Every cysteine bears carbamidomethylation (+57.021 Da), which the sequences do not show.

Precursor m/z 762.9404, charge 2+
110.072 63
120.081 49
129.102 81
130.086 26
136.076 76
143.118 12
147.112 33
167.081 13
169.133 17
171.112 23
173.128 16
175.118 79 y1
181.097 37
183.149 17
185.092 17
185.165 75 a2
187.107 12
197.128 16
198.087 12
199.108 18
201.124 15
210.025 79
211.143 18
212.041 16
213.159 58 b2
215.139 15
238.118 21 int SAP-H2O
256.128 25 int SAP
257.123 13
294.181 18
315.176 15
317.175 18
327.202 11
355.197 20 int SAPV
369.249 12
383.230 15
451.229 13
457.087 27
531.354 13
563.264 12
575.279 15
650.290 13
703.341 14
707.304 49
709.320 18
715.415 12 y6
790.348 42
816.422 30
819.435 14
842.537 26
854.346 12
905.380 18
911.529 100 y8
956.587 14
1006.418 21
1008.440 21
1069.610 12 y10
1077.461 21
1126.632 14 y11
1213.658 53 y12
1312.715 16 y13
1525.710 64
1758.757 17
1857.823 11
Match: VIVSGSAPVANEILR
Estimated confidence: 0.99
Formula: C67H117N19O21 | Theoretical neutral mass: 1523.8671 Da | Precursor mass error: -0.6 ppm | Explained intensity: 28% | Backbone bonds with an ion: 7 of 14 | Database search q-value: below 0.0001 | Protein: long-chain-fatty-acid--CoA ligase (A0A3Q0KRY0) | Protein positions: 404-418 | Organism: Schistosoma mansoni

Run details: Sample source (organism): Schistosoma mansoni. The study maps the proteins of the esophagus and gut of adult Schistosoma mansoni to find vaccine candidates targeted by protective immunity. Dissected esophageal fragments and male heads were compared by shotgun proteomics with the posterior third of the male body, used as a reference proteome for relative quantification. Recorded for this sample: material: male head; time: adult, 45 days after mouse infection; sex: male. Proteins were digested with trypsin.